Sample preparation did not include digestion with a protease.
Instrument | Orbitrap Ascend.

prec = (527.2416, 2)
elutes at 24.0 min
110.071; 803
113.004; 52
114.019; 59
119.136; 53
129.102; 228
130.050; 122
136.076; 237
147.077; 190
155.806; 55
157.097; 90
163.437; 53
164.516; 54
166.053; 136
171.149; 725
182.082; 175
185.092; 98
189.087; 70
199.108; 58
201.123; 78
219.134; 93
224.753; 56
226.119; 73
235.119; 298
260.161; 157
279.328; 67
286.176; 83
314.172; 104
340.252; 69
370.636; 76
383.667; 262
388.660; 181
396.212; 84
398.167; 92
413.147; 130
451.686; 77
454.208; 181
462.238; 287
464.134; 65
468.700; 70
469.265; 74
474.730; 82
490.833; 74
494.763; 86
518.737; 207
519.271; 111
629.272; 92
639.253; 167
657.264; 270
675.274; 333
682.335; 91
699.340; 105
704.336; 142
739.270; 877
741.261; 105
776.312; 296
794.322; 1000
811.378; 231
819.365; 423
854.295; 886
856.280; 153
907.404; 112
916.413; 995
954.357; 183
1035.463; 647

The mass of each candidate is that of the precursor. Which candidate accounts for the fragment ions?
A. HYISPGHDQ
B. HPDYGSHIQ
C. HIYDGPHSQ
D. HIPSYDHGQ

B - HPDYGSHIQ. How many b and y ions match? 4 for A, 10 for B, 4 for C and 4 for D.

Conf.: high, 99%
Peak identities: y1 (147.08); y2 (260.16); y6 (704.34); y7 (819.37); y8 (916.41); b2 (235.12); b6 (657.26); b7 (794.32); b8 (907.40); b8^2+ (454.21); y1-17 (130.05); b6-18 (639.25); b7-18 (776.31); b7-18^2+ (388.66); a6 (629.27); imm(H) (110.07); imm(Y) (136.08)